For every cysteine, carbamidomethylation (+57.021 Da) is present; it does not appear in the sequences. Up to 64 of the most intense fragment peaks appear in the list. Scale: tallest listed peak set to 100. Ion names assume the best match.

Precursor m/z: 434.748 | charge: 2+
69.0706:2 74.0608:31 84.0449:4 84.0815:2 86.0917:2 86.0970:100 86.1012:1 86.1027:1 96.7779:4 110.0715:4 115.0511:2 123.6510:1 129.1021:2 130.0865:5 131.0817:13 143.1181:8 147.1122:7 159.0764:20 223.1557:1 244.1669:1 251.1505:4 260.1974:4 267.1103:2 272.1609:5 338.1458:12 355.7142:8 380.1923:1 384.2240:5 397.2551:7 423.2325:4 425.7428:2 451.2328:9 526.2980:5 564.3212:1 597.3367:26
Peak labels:
147.1122	y_1 +K
260.1974	y_2 +I
397.2551	y_3 +H
526.2980	y_4 +E
597.3367	y_5 +A
355.7142	y_6^2 +I
384.2240	y_7^2 +G
159.0764	b_2 +TG
272.1609	b_3 +I
129.1021	y_1-H2O
130.0865	y_1-NH3
74.0608	a_1
131.0817	a_2
244.1669	a_3
425.7428	precursor-H2O^2
223.1557	HI-CO internal
251.1505	HI internal
267.1103	EH internal
338.1458	AEH internal
380.1923	EHI internal
451.2328	IAEH internal
84.0449	imm. E-H2O
84.0815	imm. K-NH3
86.0970	imm. L/I
110.0715	imm. H
Peptide: TGIAEHIK (0.99)
Modified residues: none | Molecular formula: C38H65N11O12 | Theoretical neutral mass: 867.4814 Da | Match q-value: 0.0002 | Measured neutral mass: 867.481 Da

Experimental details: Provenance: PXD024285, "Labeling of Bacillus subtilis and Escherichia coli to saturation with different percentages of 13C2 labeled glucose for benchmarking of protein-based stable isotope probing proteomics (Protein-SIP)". Species in the dataset: Escherichia coli and Bacillus subtilis subsp. subtilis 6051-HGW. Digestion: trypsin. Mass spectrometer: Q Exactive Plus. Fragmentation method: HCD.